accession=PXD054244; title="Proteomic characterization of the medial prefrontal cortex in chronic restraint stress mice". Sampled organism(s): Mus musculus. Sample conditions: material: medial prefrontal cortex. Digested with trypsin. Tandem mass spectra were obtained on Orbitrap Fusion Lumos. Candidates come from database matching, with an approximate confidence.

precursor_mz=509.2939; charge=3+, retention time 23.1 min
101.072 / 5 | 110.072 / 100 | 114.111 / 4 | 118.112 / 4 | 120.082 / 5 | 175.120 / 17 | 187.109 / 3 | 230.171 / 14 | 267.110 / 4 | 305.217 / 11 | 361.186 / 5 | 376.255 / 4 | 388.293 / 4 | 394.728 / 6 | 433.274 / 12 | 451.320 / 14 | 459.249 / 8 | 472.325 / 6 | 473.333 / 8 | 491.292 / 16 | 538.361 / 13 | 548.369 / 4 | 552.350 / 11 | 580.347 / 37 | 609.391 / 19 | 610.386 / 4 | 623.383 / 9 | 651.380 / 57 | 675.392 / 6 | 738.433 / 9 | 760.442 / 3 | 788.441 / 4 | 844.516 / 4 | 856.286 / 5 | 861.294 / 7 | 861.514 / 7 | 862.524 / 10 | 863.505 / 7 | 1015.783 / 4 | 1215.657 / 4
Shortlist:
1) [+304.2071]-AGFAHEASK[+304.2071] - secure, 99%
Modified residues: a TMTpro tag on the N-terminus and a TMTpro tag on K9; Molecular formula: C56[13C]14H110N14[15N]4O19; Theoretical neutral mass: 1524.8546 Da; Matched intensity: 69%; Bonds covered: 8 of 8; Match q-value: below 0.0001; Species: Mus musculus; Observed mass: 1524.860 Da; Stretches of unproven order: none
Assignments: 110.072 (imm. H) | 120.082 (imm. F) | 267.110 (int(HE)) | 305.217 (cleaved tag) | 376.255 (b1) | 394.728 (b5++) | 433.274 (b2) | 451.320 (y1) | 459.249 (b6++) | 538.361 (y2) | 552.350 (a3) | 580.347 (b3) | 609.391 (y3) | 623.383 (a4) | 651.380 (b4) | 738.433 (y4) | 760.442 (a5) | 788.441 (b5)